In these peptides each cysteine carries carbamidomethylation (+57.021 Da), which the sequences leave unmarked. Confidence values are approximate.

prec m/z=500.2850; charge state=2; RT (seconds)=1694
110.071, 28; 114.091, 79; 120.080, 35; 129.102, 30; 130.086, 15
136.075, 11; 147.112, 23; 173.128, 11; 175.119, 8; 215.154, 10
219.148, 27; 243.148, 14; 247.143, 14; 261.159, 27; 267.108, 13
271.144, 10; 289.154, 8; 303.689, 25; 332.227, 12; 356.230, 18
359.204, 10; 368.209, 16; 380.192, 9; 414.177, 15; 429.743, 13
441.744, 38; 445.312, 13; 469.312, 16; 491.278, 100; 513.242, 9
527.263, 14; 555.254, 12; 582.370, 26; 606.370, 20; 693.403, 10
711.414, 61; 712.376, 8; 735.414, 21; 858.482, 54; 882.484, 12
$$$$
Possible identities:
1. [Acetyl]-VFEHIGKK [99%]
Monoisotopic mass: 998.5549 Da; Mass error: +0.5 ppm; Bonds covered: 6 of 7; Protein: Catalase (CAT, P04040); Protein positions: 99-106; Protein's organism: Homo sapiens; Order taken from the database: G6-K7
Identified fragments: Imm-H at 110.071 | a1 at 114.091 | Imm-F at 120.080 | y1-H2O at 129.102 | y1-NH3 at 130.086 | y1 at 147.112 | a2 at 261.159 | int. EH at 267.108 | b2-H2O at 271.144 | b2 at 289.154 | y3 at 332.227 | int. EHI at 380.192 | int. FEH at 414.177 | y7 2+ at 429.743 | y4 at 445.312 | parent-H2O 2+ at 491.278 | a4 at 527.263 | b4 at 555.254 | y5 at 582.370 | y6-H2O at 693.403 | y6 at 711.414 | y7 at 858.482

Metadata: Sampled organism(s): Homo sapiens. The proteins were cleaved with trypsin. Note that fragmentation was by HCD.